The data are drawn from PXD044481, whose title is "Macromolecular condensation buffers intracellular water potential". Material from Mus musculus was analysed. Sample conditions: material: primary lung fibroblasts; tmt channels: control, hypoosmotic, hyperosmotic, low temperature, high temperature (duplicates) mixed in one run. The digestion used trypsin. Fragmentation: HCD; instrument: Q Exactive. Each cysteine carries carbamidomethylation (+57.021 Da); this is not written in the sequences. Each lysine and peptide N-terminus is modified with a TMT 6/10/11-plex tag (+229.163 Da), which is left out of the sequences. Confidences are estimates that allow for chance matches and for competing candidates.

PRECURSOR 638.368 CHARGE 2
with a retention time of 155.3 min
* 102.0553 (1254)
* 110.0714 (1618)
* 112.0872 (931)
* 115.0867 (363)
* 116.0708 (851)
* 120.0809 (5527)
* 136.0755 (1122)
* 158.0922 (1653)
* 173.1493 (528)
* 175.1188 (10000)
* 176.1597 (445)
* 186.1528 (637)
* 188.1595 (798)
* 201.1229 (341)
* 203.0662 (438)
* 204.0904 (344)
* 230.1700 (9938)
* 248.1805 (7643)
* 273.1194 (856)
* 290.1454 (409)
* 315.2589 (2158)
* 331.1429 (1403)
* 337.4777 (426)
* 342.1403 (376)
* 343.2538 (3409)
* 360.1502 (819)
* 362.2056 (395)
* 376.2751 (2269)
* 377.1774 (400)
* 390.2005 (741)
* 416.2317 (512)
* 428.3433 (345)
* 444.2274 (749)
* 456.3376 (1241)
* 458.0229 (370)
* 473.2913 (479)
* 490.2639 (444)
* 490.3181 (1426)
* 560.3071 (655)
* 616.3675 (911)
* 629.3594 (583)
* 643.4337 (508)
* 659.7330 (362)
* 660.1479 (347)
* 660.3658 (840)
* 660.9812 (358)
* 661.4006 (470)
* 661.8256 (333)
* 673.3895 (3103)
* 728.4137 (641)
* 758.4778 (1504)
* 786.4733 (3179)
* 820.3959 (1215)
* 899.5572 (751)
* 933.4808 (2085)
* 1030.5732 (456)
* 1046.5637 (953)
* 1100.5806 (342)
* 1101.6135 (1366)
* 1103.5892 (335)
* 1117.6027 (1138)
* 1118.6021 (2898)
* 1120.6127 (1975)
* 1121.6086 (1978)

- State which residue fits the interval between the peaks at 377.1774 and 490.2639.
  The two peaks differ by 113.0865; this matches leucine or isoleucine (L/I), residue mass 113.0841.

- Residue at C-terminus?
  R, arginine.

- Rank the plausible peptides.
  {"LLCGLLSDR": "confident"}

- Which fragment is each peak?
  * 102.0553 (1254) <none>
* 110.0714 (1618) <none>
* 112.0872 (931) <Imm-R-NH3>
* 115.0867 (363) <none>
* 116.0708 (851) <none>
* 120.0809 (5527) <none>
* 136.0755 (1122) <none>
* 158.0922 (1653) <y1-NH3>
* 173.1493 (528) <none>
* 175.1188 (10000) <y1>
* 176.1597 (445) <none>
* 186.1528 (637) <none>
* 188.1595 (798) <none>
* 201.1229 (341) <none>
* 203.0662 (438) <none>
* 204.0904 (344) <none>
* 230.1700 (9938) <cleaved tag>
* 248.1805 (7643) <none>
* 273.1194 (856) <y2-NH3>
* 290.1454 (409) <y2>
* 315.2589 (2158) <a1>
* 331.1429 (1403) <int. LCG>
* 337.4777 (426) <none>
* 342.1403 (376) <none>
* 343.2538 (3409) <b1>
* 360.1502 (819) <y3-NH3>
* 362.2056 (395) <none>
* 376.2751 (2269) <none>
* 377.1774 (400) <y3>
* 390.2005 (741) <none>
* 416.2317 (512) <none>
* 428.3433 (345) <a2>
* 444.2274 (749) <int. LCGL>
* 456.3376 (1241) <b2>
* 458.0229 (370) <none>
* 473.2913 (479) <none>
* 490.2639 (444) <y4>
* 490.3181 (1426) <none>
* 560.3071 (655) <none>
* 616.3675 (911) <b3>
* 629.3594 (583) <prec-H2O++>
* 643.4337 (508) <none>
* 659.7330 (362) <none>
* 660.1479 (347) <none>
* 660.3658 (840) <y6>
* 660.9812 (358) <none>
* 661.4006 (470) <none>
* 661.8256 (333) <none>
* 673.3895 (3103) <b4>
* 728.4137 (641) <none>
* 758.4778 (1504) <a5>
* 786.4733 (3179) <b5>
* 820.3959 (1215) <y7>
* 899.5572 (751) <b6>
* 933.4808 (2085) <y8>
* 1030.5732 (456) <none>
* 1046.5637 (953) <none>
* 1100.5806 (342) <none>
* 1101.6135 (1366) <b8>
* 1103.5892 (335) <none>
* 1117.6027 (1138) <none>
* 1118.6021 (2898) <none>
* 1120.6127 (1975) <none>
* 1121.6086 (1978) <none>

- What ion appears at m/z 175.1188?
  You are looking at y1 at m/z 175.1188, which corresponds to the last residue (R), charge 1+.

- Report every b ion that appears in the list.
  b1, b2, b3, b4, b5, b6 and b8.

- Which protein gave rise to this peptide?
  Macrophage migration inhibitory factor (Mif, P34884), residues 79 to 87.

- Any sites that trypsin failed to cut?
  Zero missed sites.